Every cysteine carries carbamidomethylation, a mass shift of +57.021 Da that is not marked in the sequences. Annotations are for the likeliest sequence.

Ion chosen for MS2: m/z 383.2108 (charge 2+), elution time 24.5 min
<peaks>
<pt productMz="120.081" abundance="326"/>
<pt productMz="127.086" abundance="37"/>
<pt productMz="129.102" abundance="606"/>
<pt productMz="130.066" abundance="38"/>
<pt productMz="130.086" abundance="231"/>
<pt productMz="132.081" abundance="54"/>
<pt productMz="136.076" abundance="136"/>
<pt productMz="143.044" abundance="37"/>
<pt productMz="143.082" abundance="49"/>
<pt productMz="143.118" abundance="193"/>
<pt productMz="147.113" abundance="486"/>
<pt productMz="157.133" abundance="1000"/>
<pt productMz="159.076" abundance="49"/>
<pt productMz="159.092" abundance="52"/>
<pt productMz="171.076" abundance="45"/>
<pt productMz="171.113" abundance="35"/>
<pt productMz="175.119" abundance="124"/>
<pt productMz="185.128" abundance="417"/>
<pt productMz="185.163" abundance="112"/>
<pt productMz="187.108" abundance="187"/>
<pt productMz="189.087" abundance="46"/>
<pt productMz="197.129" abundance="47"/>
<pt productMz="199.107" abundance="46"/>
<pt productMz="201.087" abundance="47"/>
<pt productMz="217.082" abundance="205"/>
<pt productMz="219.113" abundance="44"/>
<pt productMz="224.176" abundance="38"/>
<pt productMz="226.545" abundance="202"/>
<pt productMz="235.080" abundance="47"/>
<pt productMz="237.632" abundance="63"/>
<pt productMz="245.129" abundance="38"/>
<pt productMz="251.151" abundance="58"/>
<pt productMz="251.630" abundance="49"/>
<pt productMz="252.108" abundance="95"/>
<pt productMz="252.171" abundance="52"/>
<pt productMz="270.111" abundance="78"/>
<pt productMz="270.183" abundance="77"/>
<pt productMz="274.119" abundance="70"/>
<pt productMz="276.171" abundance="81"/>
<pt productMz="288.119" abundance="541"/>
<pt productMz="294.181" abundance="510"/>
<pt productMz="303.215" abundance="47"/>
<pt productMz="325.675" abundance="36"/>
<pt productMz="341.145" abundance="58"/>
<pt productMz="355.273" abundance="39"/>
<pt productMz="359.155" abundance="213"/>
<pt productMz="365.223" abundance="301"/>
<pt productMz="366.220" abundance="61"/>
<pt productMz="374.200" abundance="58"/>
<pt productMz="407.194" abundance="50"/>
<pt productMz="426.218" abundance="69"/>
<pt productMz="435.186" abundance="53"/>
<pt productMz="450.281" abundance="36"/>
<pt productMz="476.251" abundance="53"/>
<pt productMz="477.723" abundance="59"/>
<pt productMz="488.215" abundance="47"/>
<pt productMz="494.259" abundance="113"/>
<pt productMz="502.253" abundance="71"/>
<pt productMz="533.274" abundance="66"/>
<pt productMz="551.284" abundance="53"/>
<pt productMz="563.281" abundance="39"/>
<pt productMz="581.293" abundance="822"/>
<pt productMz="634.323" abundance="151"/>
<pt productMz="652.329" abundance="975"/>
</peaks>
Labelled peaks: 147.11 = y(1), 294.18 = y(2), 494.26 = y(4), 581.29 = y(5), 652.33 = y(6), 185.13 = b(2), 129.10 = y(1)-H2O, 130.09 = y(1)-NH3, 276.17 = y(2)-H2O, 476.25 = y(4)-H2O, 563.28 = y(5)-H2O, 634.32 = y(6)-H2O, 157.13 = a(2), 159.08 = internal AS, 189.09 = internal SE-CO, 201.09 = internal EA, 217.08 = internal SE, 219.11 = internal AF, 270.11 = internal ASE-H2O, 288.12 = internal ASE, 359.16 = internal ASEA, 435.19 = internal SEAF, 120.08 = imm F
Top hit: LASEAFK
Chance of being right: 0.99
Mods: none | Molecular formula: C35H56N8O11 | Explained intensity: 70% | Backbone bonds with an ion: 5 of 6 | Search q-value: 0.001 | Protein match: Membrane protein (Ferpe_1242, H9UCT7) | Organism: Fervidobacterium pennivorans | Precursor neutral mass: 764.407 Da

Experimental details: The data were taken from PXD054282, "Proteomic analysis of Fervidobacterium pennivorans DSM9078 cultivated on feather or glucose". Source species: Fervidobacterium pennivorans DSM 9078. Proteins were extracted by bead-beating, briefly run into SDS-PAGE as a single band, alkylated and digested with trypsin. Peptides were analysed on an Orbitrap Exploris 480 in data-dependent mode and quantified by spectral counting. The protease used was trypsin. Recorded on Orbitrap Exploris 480.